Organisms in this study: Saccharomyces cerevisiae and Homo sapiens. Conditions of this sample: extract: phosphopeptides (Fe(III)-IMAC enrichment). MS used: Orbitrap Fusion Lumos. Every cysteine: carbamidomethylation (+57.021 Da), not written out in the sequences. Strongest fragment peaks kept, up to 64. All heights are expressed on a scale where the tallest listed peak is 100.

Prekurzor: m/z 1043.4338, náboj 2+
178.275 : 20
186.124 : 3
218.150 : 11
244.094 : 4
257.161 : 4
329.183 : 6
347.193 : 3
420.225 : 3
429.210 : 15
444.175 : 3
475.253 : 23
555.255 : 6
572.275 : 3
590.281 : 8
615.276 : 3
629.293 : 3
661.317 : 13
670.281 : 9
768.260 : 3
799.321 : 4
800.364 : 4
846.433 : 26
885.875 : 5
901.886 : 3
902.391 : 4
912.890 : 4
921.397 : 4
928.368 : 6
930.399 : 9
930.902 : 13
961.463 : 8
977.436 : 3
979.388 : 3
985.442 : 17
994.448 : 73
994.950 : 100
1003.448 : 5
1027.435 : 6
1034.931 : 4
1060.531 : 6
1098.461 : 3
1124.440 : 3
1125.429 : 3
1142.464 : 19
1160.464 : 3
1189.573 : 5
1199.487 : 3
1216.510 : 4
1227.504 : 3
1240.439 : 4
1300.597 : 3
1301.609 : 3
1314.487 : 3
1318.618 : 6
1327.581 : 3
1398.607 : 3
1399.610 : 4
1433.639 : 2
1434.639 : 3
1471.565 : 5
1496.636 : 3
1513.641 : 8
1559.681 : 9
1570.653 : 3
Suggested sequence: KGAGDGS[Phospho]DEEVDGKADGAEAK
Confidence: 99%
Molecular formula: C79H129N24O40P
Calculated mass: 2084.8536 Da
Precursor mass error: -0.2 ppm
Matched intensity: 83%
Bonds covered: 15 of 20
Measured neutral mass: 2084.853 Da
Peaks accounted for: 186.124 b2 | 218.150 y2 | 244.094 internal AGD | 257.161 b3 | 329.183 y3-H2O | 347.193 y3 | 429.210 b5 | 475.253 y5 | 555.255 b7-H3PO4 | 572.275 y6-H2O | 590.281 y6 | 661.317 y7 | 670.281 b8-H3PO4 | 768.260 b8 | 799.321 b9-H3PO4 | 846.433 y9 | 885.875 b19-H3PO4^2 | 901.886 y19-H3PO4^2 | 902.391 y19-H3PO4^2 iso1 | 921.397 b20-H3PO4^2 | 928.368 b10-H3PO4 | 930.399 y20-H3PO4^2 | 930.902 y20-H3PO4^2 iso1 | 961.463 y10 | 979.388 y20^2 | 994.448 precursor-H3PO4^2 | 994.950 precursor-H3PO4^2 iso1 | 1027.435 b11-H3PO4 | 1034.931 precursor-NH3^2 | 1060.531 y11 | 1142.464 b12-H3PO4 | 1189.573 y12 | 1199.487 b13-H3PO4 | 1240.439 b12 | 1300.597 y13-H2O | 1301.609 y13-H2O iso1 | 1318.618 y13 | 1327.581 b14-H3PO4 | 1398.607 b15-H3PO4 | 1399.610 b15-H3PO4 iso1 | 1433.639 y14 | 1434.639 y14 iso1 | 1513.641 b16-H3PO4 | 1559.681 y16-H3PO4 | 1570.653 b17-H3PO4